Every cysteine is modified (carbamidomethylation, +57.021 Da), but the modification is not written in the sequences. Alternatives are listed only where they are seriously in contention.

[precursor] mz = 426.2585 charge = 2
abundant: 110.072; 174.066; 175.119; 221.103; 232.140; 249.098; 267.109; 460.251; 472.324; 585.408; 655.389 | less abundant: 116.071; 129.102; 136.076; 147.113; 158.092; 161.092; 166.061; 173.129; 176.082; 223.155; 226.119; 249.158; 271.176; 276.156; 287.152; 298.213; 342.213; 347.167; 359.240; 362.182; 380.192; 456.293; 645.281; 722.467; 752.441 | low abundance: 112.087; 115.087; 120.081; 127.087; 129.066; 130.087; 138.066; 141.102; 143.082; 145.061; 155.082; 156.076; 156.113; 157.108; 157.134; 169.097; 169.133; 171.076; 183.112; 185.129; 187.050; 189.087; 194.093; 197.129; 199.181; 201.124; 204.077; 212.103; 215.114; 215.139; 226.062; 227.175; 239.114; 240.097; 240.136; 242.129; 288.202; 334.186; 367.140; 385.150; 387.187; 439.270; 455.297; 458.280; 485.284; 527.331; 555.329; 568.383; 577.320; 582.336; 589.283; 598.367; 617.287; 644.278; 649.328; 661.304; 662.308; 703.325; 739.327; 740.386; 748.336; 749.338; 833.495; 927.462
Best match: EHIIALR
Certainty: confident
Modifications: none; Elemental formula: C38H66N12O10; Calculated monoisotopic mass: 850.5025 Da; Error: -0.0 ppm; Neutral mass: 850.502 Da; Stretches of unproven order: none
Ion assignments: 110.072 -> immonium H; 112.087 -> immonium R-NH3; 157.108 -> y1-H2O; 157.134 -> internal-IA-CO; 158.092 -> y1-NH3; 175.119 -> y1; 185.129 -> internal-IA; 199.181 -> internal-II-CO; 227.175 -> internal-II; 239.114 -> a2; 249.098 -> b2-H2O; 267.109 -> b2; 271.176 -> y2-NH3; 288.202 -> y2; 298.213 -> internal-IIA; 342.213 -> y3-NH3; 359.240 -> y3; 362.182 -> b3-H2O; 380.192 -> b3; 455.297 -> y4-NH3; 472.324 -> y4; 568.383 -> y5-NH3; 585.408 -> y5; 722.467 -> y6

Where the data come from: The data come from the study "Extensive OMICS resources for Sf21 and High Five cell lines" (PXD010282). The study covers Spodoptera frugiperda and Trichoplusia ni. Conditions of this sample: strain: Sf21; material: cells; extract: tryptic peptides, high pH reversed-phase prefractionated; method: MaxQuant Andromeda peak list, HCD FTMS. Proteins were cut into peptides with trypsin. Where isotope peaks gave a fragment's charge, it was converted to its singly charged m/z.